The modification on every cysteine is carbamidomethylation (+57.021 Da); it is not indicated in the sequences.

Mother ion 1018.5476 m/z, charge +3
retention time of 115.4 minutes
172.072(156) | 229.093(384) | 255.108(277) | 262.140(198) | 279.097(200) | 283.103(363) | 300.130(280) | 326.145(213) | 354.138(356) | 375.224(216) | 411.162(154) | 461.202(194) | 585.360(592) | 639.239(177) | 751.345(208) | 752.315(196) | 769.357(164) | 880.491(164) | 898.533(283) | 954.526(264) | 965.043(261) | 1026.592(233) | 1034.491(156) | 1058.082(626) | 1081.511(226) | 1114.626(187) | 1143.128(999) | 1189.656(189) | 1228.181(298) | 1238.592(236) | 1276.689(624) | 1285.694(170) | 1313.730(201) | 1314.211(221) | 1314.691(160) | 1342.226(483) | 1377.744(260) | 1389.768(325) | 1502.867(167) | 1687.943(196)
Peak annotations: y(2) at 262.140, y(3) at 375.224, y(5) at 585.360, y(8) at 898.533, y(9) at 1026.592, y(10) at 1189.656, y(11) at 1276.689, y(12) at 1389.768, y(13) at 1502.867, y(15) at 1687.943, y(18)^2+ at 965.043, y(20)^2+ at 1058.082, y(21)^2+ at 1114.626, y(22)^2+ at 1143.128, y(24)^2+ at 1228.181, y(27)^2+ at 1342.226, y(28)^2+ at 1377.744, b(2) at 172.072, b(3) at 229.093, b(4) at 300.130, b(10) at 769.357, b(4)-NH3 at 283.103, b(5)-NH3 at 354.138, b(6)-NH3 at 411.162, b(10)-H2O at 751.345
Interpretation: GNGAAGGNGIGLGEGLAGQLLSYQANKPILDK, probable, 90%
Calculated monoisotopic mass: 3052.5942 Da
Mass error: +8.8 ppm
Explained intensity: 73%
Backbone bonds with an ion: 19 of 31
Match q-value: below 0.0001
Order taken from the database: G1-N2, G6-N8, G9-I10, G13-E14, G15-A17, G18-Q19, A25-K27, P28-I29, D31-K32

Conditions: Proteins were proteolysed with trypsin. Tandem mass spectra were obtained on Orbitrap Exploris 480 by means of HCD fragmentation.